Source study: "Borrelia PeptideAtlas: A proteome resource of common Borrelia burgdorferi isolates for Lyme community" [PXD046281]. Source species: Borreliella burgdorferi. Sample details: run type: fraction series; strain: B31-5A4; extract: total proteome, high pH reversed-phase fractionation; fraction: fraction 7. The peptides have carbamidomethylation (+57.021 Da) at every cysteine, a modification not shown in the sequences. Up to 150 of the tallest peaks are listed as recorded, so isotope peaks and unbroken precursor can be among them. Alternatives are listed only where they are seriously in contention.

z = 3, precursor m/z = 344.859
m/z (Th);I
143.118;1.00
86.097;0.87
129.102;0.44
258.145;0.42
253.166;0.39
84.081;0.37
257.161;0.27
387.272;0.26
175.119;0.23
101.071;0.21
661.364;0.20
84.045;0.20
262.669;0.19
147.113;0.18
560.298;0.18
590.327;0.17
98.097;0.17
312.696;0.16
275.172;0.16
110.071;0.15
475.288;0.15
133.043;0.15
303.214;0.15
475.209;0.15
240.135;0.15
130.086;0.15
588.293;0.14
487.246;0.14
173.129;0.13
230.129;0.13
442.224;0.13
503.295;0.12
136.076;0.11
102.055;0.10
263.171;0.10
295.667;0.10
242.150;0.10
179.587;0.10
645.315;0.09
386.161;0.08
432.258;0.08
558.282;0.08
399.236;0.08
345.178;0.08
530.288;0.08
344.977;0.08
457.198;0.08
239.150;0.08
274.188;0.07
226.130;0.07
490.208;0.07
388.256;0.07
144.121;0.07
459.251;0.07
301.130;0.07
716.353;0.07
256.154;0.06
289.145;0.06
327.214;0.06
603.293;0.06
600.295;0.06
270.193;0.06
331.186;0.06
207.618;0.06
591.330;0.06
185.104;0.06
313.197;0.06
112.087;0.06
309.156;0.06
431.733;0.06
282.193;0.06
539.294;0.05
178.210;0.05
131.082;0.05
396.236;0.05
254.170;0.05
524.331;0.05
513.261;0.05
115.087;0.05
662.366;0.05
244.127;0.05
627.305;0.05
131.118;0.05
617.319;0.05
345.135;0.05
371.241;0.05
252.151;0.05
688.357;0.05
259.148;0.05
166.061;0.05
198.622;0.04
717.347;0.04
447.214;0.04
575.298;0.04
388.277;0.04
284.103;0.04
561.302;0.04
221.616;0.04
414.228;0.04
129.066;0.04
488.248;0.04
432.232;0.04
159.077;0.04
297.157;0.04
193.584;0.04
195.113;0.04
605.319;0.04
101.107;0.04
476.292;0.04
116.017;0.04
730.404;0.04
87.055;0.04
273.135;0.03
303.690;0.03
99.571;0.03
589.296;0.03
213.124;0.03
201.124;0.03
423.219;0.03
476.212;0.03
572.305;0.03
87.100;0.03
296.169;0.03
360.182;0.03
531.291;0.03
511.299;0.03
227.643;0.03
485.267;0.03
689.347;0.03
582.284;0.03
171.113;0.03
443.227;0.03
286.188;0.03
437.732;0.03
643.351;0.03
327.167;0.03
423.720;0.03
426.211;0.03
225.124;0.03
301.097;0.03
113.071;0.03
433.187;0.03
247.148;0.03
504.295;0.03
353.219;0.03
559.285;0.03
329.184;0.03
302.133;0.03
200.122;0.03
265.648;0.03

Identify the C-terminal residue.
That is lysine (K).

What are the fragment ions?
147.113 -> y1 +K, 275.172 -> y2 +Q, 388.256 -> y3 +I, 503.295 -> y4 +N[Deamidated], 252.151 -> y4(2+), 560.298 -> y5 +G, 259.148 -> y7(3+) +SK, 258.145 -> b2 +[Acetyl]-SK, 530.288 -> b5 +SKG, 265.648 -> b5(2+), 645.315 -> b6 +N[Deamidated], 129.102 -> y1-18, 130.086 -> y1-17, 257.161 -> y2-18, 371.241 -> y3-17, 485.267 -> y4-18, 240.135 -> b2-18, 327.167 -> b3-18, 513.261 -> b5-17, 627.305 -> b6-18, 102.055 -> a1, 617.319 -> a6, 84.045 -> Q-17 immonium, 84.081 -> K-17 immonium, 86.097 -> L/I immonium, 101.071 -> Q immonium, 101.107 -> K immonium, 87.100 -> L/I immonium M+1, 504.295 -> y4 M+1, 531.291 -> b5 M+1, 561.302 -> y5 M+1

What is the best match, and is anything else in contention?
[Acetyl]-SKSKGN[Deamidated]IQK
Est. probability: 90%